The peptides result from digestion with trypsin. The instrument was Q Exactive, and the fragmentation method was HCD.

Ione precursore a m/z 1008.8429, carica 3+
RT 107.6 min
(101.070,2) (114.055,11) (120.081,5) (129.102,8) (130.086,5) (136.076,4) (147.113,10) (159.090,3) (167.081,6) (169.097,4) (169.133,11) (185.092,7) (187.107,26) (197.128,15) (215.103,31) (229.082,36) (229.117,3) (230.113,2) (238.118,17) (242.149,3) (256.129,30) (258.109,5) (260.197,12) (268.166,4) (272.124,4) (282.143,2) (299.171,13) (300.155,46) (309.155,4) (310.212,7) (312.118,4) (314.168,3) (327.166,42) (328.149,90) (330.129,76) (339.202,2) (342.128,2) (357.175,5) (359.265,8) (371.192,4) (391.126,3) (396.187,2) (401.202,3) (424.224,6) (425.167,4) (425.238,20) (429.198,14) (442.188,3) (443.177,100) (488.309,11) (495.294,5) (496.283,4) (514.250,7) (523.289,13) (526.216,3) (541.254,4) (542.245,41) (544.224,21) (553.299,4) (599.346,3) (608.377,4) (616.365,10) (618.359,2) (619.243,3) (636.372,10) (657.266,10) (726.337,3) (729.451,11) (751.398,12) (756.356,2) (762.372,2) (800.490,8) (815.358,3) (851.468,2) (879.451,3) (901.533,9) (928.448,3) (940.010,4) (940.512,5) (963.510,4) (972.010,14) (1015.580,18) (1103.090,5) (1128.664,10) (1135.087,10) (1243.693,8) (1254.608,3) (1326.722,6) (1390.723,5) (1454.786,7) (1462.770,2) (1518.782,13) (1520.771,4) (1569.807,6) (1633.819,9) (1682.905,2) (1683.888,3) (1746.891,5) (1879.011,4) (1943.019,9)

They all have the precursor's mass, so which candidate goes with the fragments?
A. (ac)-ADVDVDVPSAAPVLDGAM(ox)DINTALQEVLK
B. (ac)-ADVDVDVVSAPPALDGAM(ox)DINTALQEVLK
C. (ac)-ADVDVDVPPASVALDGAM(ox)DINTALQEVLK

Which one? A, (ac)-ADVDVDVPSAAPVLDGAM(ox)DINTALQEVLK.

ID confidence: very high
Peak labels: imm Q = 101.070 | b1 = 114.055 | y1-H2O = 129.102 | y1-NH3 = 130.086 | y1 = 147.113 | internal PS-H2O = 167.081 | internal AP = 169.097 | internal VP-CO = 169.133 | internal PS = 185.092 | internal DV-CO = 187.107 | internal VP = 197.128 | internal DV = 215.103 | b2 = 229.082 | internal LD = 229.117 | internal SAA = 230.113 | internal PSA-H2O = 238.118 | internal LQ = 242.149 | internal PSA = 256.129 | internal QE = 258.109 | y2 = 260.197 | internal APV = 268.166 | a3 = 300.155 | internal PVL = 310.212 | internal VDV = 314.168 | internal PSAA = 327.166 | b3 = 328.149 | internal DVD = 330.129 | internal AAPV = 339.202 | internal QEV = 357.175 | y3 = 359.265 | internal LQE = 371.192 | internal DGAM(ox) = 391.126 | b4-H2O = 425.167 | internal PVLD = 425.238 | internal DVDV = 429.198 | b4 = 443.177 | y4 = 488.309 | a5 = 514.250 | internal PSAAPV = 523.289 | b5 = 542.245 | internal PVLDGA = 553.299 | y5-NH3 = 599.346 | y5 = 616.365 | b6 = 657.266 | y6 = 729.451 | y7 = 800.490 | y8 = 901.533 | y18-CH4SO++ = 940.010 | y18-CH4SO++ 13C = 940.512 | y18++ = 972.010 | y9 = 1015.580 | y22-CH4SO++ = 1103.090 | y10 = 1128.664 | y22++ = 1135.087 | y11 = 1243.693 | y12-CH4SO = 1326.722 | y12 = 1390.723 | y14-CH4SO = 1454.786 | y14 = 1518.782 | y15-CH4SO = 1569.807 | y15 = 1633.819 | y16-CH4SO = 1682.905 | y16 = 1746.891 | y18-CH4SO = 1879.011 | y18 = 1943.019